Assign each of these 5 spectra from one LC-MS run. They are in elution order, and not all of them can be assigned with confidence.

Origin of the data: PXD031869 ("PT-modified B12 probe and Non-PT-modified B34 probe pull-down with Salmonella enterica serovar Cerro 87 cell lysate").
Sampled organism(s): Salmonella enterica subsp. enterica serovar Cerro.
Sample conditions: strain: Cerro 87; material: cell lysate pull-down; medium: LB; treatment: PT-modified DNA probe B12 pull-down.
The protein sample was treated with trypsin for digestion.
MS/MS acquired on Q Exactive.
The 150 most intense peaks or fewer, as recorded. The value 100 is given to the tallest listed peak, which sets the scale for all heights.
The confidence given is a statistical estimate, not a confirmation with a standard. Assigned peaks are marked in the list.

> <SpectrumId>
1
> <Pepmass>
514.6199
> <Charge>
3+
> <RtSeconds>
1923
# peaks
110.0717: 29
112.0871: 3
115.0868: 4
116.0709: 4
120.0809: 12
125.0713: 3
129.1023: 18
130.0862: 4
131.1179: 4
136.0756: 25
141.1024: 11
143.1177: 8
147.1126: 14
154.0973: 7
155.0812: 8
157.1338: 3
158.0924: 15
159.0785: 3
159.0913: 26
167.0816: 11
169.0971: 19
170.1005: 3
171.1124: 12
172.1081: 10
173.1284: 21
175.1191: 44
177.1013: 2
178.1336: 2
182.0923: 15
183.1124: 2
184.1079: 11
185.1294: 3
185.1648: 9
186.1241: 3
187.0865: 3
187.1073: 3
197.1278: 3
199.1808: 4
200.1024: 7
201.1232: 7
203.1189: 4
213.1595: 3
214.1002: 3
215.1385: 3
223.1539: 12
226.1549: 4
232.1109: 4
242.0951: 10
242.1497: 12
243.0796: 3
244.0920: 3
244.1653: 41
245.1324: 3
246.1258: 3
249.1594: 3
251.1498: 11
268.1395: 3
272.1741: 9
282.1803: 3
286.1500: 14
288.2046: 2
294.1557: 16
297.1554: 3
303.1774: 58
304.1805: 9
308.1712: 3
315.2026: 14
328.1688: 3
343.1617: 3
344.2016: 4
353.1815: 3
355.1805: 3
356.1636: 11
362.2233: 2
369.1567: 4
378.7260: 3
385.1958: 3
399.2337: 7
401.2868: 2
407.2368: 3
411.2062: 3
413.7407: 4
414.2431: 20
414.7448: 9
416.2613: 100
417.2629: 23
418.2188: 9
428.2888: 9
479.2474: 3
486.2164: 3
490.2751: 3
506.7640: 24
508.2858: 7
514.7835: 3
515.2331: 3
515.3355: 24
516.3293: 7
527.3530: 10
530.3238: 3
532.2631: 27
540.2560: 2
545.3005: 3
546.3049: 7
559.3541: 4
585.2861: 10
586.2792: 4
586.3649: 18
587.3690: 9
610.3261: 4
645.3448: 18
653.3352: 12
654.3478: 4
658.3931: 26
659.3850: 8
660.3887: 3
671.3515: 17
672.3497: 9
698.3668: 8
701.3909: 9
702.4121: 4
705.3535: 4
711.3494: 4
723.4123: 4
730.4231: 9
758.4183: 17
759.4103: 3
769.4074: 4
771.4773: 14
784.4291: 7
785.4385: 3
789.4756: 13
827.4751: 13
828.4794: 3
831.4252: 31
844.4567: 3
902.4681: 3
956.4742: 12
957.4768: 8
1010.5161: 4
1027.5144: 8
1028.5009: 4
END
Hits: unassigned

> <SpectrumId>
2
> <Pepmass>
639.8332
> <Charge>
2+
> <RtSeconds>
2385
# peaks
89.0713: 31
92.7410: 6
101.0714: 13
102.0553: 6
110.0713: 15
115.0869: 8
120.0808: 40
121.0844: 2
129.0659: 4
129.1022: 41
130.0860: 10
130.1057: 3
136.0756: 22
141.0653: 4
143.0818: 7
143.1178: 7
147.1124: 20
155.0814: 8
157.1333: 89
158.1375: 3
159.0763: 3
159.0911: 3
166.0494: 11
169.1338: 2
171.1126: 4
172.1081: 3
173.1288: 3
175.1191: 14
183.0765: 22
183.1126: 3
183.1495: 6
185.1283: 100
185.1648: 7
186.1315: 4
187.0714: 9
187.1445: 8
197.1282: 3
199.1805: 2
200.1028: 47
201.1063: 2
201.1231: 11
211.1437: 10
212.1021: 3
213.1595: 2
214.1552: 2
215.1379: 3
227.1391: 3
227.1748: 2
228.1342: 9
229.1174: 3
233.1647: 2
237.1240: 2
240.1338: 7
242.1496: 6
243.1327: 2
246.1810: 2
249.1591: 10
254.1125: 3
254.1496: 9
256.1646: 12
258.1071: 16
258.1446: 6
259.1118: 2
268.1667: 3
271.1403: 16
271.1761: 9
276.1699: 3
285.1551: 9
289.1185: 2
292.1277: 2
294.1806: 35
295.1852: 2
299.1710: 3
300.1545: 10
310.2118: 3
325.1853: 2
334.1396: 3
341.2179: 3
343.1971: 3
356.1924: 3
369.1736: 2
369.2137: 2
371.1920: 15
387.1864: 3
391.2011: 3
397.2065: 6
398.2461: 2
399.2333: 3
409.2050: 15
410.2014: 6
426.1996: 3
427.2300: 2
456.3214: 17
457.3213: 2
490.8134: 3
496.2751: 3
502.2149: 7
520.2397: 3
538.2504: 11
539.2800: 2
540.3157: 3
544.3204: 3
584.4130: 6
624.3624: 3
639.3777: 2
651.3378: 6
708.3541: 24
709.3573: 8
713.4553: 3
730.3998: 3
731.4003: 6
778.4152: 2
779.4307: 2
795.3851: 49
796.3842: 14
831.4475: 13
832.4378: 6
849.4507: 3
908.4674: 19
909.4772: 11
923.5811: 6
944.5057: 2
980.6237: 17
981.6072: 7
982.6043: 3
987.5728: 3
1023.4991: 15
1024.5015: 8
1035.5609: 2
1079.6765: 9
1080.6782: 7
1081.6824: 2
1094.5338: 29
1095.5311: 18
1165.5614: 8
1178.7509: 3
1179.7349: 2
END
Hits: none found

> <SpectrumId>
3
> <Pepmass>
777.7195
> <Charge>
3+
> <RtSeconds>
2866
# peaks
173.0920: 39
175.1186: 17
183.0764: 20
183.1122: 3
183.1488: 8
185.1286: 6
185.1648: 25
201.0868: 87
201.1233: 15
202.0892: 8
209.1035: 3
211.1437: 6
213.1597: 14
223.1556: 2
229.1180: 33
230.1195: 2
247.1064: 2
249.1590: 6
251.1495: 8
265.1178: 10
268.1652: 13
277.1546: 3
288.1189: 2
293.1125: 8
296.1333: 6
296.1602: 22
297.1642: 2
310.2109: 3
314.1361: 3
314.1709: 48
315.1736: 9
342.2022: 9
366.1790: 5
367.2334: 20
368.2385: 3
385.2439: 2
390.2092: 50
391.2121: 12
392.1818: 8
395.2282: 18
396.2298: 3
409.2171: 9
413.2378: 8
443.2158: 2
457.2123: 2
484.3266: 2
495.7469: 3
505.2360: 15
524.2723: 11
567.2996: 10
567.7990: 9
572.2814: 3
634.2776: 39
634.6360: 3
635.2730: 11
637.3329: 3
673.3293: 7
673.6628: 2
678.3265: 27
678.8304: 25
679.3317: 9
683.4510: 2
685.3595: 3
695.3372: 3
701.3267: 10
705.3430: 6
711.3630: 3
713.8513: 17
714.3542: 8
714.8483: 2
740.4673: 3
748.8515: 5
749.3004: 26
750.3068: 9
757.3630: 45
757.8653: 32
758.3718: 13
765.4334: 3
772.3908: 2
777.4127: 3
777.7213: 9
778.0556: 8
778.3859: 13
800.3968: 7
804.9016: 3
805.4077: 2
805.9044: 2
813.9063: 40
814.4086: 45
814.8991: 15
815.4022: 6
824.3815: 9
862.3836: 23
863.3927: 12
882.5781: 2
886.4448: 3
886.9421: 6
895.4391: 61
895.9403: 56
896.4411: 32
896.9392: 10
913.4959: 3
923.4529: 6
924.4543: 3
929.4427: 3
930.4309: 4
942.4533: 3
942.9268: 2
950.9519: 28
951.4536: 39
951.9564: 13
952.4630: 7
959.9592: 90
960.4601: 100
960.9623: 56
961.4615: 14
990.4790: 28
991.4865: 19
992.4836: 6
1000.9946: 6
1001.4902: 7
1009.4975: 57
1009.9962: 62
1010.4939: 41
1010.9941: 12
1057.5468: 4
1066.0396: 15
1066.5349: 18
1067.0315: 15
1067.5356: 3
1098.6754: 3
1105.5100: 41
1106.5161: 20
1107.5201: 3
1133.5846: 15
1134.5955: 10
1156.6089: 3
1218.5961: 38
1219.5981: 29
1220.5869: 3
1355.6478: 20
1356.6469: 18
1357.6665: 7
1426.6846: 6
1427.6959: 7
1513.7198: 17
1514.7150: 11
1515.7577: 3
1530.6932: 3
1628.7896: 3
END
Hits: no reliable match

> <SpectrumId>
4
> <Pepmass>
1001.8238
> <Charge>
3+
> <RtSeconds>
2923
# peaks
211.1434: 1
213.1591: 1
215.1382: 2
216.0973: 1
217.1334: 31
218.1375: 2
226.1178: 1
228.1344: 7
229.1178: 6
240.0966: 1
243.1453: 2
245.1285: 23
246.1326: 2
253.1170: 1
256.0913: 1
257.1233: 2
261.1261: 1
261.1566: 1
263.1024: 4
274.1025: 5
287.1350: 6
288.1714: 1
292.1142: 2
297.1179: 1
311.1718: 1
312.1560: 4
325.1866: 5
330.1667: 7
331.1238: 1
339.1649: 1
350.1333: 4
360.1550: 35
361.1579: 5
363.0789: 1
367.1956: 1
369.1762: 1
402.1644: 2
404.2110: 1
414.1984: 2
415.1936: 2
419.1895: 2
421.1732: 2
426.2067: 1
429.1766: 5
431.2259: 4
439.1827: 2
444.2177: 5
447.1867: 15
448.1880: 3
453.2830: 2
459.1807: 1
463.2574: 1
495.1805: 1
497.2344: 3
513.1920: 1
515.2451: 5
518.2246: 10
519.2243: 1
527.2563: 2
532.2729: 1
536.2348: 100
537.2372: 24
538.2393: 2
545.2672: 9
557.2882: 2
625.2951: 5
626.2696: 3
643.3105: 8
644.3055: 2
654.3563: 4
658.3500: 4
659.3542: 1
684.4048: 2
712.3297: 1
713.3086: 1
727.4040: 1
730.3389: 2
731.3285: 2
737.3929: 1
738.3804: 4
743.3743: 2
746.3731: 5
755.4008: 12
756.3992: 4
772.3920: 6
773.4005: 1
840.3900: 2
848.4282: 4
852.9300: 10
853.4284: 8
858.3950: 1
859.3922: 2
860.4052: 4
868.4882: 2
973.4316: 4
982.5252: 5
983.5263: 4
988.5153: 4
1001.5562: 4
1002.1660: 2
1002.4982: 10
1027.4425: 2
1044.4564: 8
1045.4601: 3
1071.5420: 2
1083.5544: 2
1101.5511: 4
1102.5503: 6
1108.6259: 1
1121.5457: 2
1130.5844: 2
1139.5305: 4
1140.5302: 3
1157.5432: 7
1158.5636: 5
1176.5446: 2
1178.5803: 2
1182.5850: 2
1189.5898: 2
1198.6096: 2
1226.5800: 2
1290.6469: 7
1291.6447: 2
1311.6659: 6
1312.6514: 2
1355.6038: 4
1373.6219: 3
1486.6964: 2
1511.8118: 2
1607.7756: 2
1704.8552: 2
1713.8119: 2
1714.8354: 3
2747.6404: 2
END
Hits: unknown

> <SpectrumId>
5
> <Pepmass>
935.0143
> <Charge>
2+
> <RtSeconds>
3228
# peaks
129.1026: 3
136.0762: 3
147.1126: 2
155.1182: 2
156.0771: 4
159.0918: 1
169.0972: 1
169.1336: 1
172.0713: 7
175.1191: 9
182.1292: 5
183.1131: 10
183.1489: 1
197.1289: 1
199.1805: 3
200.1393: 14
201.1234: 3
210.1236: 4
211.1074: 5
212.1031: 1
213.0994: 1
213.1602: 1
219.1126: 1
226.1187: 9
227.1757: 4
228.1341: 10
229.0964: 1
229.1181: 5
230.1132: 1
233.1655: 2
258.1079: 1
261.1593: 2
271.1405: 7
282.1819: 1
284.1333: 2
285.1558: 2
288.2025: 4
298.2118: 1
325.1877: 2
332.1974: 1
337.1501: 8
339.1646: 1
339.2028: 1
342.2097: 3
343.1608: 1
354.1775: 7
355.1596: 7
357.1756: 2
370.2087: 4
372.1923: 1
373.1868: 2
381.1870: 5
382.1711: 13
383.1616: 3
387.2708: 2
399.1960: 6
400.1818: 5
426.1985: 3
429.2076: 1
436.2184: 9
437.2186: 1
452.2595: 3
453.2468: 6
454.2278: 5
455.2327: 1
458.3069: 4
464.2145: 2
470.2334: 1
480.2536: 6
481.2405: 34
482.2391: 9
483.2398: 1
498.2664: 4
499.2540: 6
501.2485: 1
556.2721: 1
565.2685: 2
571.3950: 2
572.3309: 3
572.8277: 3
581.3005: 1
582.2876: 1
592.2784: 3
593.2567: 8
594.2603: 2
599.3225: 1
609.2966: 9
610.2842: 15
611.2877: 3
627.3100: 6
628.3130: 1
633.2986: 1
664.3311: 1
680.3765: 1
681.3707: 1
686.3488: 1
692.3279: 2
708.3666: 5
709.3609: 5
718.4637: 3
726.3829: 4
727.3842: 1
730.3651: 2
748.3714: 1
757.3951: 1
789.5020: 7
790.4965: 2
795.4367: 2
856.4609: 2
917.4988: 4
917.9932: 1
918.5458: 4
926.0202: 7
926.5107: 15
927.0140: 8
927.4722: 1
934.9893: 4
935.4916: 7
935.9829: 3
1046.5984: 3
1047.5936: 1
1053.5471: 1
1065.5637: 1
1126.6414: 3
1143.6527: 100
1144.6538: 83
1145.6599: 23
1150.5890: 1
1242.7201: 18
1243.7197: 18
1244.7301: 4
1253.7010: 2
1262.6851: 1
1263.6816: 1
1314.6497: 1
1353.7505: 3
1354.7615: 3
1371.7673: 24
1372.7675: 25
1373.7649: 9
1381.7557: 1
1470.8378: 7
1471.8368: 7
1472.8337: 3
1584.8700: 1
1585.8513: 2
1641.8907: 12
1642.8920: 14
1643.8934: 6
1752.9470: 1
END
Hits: no reliable match